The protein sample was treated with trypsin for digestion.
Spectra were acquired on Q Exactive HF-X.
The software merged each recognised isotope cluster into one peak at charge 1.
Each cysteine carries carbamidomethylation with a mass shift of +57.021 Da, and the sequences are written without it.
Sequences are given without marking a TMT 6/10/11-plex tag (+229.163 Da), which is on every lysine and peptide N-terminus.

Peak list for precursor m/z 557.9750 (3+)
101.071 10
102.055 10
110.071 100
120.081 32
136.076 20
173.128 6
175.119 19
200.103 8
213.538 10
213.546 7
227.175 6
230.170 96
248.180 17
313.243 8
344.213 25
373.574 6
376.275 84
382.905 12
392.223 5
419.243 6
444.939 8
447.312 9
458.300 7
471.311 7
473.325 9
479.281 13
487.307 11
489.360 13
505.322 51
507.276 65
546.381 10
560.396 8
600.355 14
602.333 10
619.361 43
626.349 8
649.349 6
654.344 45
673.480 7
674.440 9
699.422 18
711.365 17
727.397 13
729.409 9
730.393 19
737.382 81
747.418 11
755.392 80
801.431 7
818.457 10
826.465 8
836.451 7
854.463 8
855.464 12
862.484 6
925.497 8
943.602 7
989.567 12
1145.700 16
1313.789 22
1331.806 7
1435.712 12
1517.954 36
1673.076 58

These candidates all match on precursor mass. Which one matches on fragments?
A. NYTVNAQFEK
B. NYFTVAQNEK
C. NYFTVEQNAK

B; NYFTVAQNEK. Matching b and y ions: 4 for A, 11 for B and 8 for C.

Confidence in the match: high, 99%
Peaks accounted for: 101.07 -> Imm-Q, 102.06 -> Imm-E, 120.08 -> Imm-F, 136.08 -> Imm-Y, 200.10 -> int AQ, 230.17 -> tag ion, 344.21 -> b1+, 376.28 -> y1+, 479.28 -> a2+, 487.31 -> y2-H2O+, 505.32 -> y2+, 507.28 -> b2+, 602.33 -> y3-NH3+, 619.36 -> y3+, 626.35 -> a3+, 654.34 -> b3+, 727.40 -> a4+, 729.41 -> y4-H2O+, 730.39 -> y4-NH3+, 737.38 -> b4-H2O+, 747.42 -> y4+, 755.39 -> b4+, 801.43 -> y5-NH3+, 818.46 -> y5+, 826.47 -> a5+, 836.45 -> b5-H2O+, 854.46 -> b5+, 925.50 -> b6+